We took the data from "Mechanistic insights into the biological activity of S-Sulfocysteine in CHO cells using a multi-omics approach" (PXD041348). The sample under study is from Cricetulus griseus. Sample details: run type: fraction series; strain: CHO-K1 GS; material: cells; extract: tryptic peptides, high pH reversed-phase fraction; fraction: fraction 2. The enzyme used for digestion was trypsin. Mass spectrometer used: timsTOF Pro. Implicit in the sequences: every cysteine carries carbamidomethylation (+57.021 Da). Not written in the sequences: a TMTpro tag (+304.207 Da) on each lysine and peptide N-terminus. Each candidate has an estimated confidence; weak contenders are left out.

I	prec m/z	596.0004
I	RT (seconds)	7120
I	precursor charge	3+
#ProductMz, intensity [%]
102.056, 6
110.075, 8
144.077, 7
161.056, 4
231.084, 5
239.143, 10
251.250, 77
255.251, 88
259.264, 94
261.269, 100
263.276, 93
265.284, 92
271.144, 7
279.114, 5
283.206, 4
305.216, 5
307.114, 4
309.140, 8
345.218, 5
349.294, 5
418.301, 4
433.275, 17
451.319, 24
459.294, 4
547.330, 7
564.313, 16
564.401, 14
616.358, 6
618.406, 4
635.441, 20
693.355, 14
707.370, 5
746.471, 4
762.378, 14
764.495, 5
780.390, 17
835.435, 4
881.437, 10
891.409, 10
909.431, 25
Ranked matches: {"QMESELEALK": "secure"}
Molecular formula: C65[13C]14H134N14[15N]4O25S; Precursor error: -2.6 ppm; Matched intensity: 25%; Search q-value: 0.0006; Neutral mass: 1784.979 Da
Ions assigned: 909.431 (b(5)), 451.319 (y(1)), 635.441 (y(3)), 433.275 (b(1)), 780.390 (b(4)), 564.313 (b(2)), 762.378 (b(4)-18), 693.355 (b(3)), 564.401 (y(2)), 891.409 (b(5)-18), 881.437 (a(5)), 547.330 (y(7)^2+), 102.056 (imm E), 305.216 (intact tag), 764.495 (y(4)), 746.471 (y(4)-18), 618.406 (y(3)-17)